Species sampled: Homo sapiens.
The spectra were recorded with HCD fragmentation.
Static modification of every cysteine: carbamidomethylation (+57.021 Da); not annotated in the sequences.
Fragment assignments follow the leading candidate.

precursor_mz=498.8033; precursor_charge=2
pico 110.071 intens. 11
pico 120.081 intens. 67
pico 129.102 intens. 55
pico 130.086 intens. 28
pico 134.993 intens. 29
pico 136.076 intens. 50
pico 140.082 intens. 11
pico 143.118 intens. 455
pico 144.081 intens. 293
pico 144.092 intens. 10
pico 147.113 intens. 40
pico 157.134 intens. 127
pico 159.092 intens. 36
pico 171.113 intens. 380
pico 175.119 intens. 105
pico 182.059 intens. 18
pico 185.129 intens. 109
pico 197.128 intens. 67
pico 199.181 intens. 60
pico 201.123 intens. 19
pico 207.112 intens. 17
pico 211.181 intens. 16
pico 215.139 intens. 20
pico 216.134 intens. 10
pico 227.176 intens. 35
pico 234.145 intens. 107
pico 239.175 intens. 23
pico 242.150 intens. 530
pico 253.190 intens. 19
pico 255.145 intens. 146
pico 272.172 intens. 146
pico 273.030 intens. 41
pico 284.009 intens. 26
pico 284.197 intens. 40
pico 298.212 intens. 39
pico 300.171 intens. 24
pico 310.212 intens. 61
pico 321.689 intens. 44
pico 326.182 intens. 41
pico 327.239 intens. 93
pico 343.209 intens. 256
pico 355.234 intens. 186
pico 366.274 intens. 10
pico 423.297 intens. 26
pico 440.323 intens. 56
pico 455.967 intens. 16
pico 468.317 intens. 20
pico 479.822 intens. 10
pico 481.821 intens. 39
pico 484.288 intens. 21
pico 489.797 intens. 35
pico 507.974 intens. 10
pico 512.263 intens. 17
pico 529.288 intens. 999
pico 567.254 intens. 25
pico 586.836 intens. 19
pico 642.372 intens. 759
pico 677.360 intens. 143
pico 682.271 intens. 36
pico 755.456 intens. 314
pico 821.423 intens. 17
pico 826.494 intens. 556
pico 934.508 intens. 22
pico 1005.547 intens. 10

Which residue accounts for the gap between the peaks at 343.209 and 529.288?
A difference of 186.079 is observed; it matches tryptophan (W), residue mass 186.079.

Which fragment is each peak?
y1 +R at 175.119, y2 +P at 272.172, y3 +A at 343.209, y4 +W at 529.288, y5 +L at 642.372, y5^2+ at 321.689, y6 +L at 755.456, y7 +A at 826.494, b2 +GI at 171.113, b3 +A at 242.150, b4 +L at 355.234, b5 +L at 468.317, y2-NH3 at 255.145, y3-NH3 at 326.182, y4-NH3 at 512.263, a2 at 143.118, a4 at 327.239, a5 at 440.323, p-H2O^2+ at 489.797, int(IA-CO) at 157.134, int(IA) at 185.129, int(LL-CO) at 199.181, int(LL) at 227.176, int(IAL) at 298.212, int(LW) at 300.171, int(ALLW) at 484.288, W immonium at 159.092

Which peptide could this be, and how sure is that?
GIALLWAPR [99%]

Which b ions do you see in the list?
b2, b3, b4 and b5.

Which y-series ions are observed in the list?
y1, y2, y3, y4, y5, y6 and y7.

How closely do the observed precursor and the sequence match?
The mass error is +0.4 ppm, as the calculated m/z is 498.8031.